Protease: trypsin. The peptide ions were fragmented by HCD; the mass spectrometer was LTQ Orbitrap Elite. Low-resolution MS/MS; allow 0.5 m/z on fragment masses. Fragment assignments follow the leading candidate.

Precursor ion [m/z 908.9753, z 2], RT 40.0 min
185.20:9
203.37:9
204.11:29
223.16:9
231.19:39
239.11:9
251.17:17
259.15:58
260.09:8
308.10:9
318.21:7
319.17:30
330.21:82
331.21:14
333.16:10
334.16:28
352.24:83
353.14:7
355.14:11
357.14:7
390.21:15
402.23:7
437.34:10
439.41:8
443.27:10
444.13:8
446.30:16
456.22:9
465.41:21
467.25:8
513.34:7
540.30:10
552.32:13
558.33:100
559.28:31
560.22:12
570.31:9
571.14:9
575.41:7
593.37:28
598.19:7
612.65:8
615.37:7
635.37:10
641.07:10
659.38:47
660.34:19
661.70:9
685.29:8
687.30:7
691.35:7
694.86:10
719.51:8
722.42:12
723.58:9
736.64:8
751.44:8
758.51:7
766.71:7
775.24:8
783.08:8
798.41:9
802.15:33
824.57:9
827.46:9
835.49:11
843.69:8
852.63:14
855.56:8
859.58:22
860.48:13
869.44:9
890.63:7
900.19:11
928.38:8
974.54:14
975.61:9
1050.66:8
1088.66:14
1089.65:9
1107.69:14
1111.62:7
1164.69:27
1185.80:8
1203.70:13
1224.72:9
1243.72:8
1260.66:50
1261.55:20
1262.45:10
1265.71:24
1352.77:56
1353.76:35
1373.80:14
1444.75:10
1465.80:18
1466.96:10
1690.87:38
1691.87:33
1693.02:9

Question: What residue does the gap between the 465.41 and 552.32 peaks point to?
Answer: The observed gap, 86.91, agrees with the residue mass of serine (S), 87.03.

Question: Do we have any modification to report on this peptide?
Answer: No, there is none to report.

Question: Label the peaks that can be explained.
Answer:
  204.11 y2+
  333.16 y3+
  334.16 b3-H2O+
  352.24 b3+
  353.14 b3+ M+1
  437.34 a4+
  446.30 y4+
  465.41 b4+
  552.32 b5+
  575.41 y5-H2O+
  593.37 y5+
  635.37 b6-H2O+
  722.42 y6+
  802.15 y16++
  824.57 b9+
  835.49 y7+
  843.69 y17-H2O++
  852.63 y17++
  900.19 prec-H2O++
  1050.66 y10+
  1107.69 y11+
  1164.69 y12+
  1224.72 b13+
  1265.71 y13+
  1352.77 y14+
  1353.76 y14+ M+1
  1465.80 y15+
  1466.96 y15+ M+1

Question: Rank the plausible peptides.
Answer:
  ITHISTGGGASLEFLEGK (confidence 99%)

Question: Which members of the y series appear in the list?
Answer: y2, y3, y4, y5, y6, y7, y10, y11, y12, y13, y14, y15, y16 and y17.

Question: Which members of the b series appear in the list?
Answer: b3, b4, b5, b9 and b13.

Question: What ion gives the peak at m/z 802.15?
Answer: The signal at m/z 802.15 is annotated y16++: the last 16 residues (HISTGGGASLEFLEGK), charge 2+.

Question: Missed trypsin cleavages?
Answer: Missed sites: 0.